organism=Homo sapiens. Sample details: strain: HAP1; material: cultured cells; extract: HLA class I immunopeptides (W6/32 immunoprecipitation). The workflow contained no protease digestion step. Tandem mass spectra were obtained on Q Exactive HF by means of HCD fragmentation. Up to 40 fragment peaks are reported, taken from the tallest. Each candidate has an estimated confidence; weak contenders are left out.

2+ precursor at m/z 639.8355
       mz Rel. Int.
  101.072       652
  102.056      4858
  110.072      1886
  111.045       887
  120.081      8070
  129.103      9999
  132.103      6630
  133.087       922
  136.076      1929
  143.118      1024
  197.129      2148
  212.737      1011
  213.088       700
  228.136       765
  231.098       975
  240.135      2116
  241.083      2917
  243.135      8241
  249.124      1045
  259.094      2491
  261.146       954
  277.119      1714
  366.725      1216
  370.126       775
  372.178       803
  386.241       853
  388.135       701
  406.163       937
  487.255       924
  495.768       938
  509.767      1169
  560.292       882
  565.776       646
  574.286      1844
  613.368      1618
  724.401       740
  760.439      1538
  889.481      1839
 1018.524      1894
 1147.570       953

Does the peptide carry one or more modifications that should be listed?
No, none to report.

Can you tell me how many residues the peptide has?
The peptide is 10 residues long.

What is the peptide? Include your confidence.
1) KEKNLFEEEL 99%

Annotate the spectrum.
102.06 -> imm E | 120.08 -> imm F | 132.10 -> y1 | 228.14 -> int(NL) | 231.10 -> int(EE-CO) | 240.14 -> b2-H2O | 241.08 -> int(EE-H2O) | 243.14 -> y2-H2O | 249.12 -> int(FE-CO) | 259.09 -> int(EE) | 261.15 -> y2 | 277.12 -> int(FE) | 370.13 -> int(EEE-H2O) | 372.18 -> y3-H2O | 386.24 -> b3 | 388.14 -> int(EEE) | 406.16 -> int(FEE) | 509.77 -> b8++ | 565.78 -> b9-NH3++ | 574.29 -> b9++ | 613.37 -> b5 | 760.44 -> b6 | 889.48 -> b7 | 1018.52 -> b8 | 1147.57 -> b9